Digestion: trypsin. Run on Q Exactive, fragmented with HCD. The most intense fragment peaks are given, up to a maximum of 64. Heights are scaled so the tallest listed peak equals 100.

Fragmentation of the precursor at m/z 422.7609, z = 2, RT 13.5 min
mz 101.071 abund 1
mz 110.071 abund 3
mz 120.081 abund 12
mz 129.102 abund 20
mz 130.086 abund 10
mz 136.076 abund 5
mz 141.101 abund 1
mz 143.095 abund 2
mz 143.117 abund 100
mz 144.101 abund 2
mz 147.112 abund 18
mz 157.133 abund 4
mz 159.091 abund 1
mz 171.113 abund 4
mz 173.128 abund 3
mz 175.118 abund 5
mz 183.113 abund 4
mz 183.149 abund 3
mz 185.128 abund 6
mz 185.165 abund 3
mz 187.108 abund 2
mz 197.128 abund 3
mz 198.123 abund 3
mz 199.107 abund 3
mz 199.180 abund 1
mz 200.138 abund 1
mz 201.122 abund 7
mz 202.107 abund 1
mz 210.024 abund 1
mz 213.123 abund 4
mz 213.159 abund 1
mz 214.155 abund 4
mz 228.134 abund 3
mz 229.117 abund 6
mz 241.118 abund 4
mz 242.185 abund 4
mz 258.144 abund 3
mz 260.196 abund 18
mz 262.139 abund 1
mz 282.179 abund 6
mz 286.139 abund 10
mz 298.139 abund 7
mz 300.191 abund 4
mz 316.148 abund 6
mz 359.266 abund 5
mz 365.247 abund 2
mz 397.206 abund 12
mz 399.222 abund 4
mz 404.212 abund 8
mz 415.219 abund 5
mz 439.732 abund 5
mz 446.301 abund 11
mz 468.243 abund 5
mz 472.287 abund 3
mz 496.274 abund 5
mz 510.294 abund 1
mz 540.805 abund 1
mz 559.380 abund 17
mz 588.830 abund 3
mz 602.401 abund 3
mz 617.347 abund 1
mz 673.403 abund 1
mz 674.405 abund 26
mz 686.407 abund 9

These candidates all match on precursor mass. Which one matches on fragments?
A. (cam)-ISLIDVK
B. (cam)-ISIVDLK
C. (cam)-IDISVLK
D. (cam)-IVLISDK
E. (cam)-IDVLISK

Option C: (cam)-IDISVLK. Matching the b and y ions to the spectrum gives 4 for A, 5 for B, 9 for C, 4 for D and 5 for E.

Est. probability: 0.90
Explained peaks:
129.102 y1-H2O
130.086 y1-NH3
143.117 a1
147.112 y1
171.113 b1
173.128 internal IS-CO
183.113 internal IS-H2O
185.165 internal VL-CO
187.108 internal SV
201.122 internal IS
213.159 internal VL
229.117 internal DI
242.185 y2-H2O
258.144 a2
260.196 y2
282.179 internal ISV-H2O
286.139 b2
298.139 internal DIS-H2O
300.191 internal ISV
316.148 internal DIS
359.266 y3
399.222 b3
415.219 internal DISV
446.301 y4
468.243 b4-H2O
559.380 y5
674.405 y6